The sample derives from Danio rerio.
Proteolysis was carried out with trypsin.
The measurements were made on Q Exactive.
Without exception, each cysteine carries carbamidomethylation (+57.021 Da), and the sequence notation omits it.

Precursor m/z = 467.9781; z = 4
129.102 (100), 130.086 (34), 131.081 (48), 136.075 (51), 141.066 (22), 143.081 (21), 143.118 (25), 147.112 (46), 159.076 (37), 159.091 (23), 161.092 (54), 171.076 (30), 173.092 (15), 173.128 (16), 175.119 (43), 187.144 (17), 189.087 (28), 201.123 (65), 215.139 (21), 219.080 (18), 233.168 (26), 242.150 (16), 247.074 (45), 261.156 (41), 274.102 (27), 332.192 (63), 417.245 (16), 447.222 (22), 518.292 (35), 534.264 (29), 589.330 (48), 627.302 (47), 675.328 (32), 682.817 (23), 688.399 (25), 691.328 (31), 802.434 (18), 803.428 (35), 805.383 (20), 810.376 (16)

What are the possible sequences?
  TSADLQWTRPEHDGGAK [99%]

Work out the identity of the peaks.
129.102 is y1-H2O | 130.086 is y1-NH3 | 147.112 is y1 | 159.091 is imm W | 161.092 is a2 | 171.076 is b2-H2O | 189.087 is b2 | 201.123 is y2-NH3 | 274.102 is int(SAD) | 332.192 is y4 | 447.222 is y5 | 534.264 is y10++ | 627.302 is y11++ | 682.817 is y12-NH3++ | 691.328 is y12++ | 805.383 is y14++ | 810.376 is y8

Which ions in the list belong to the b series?
b2.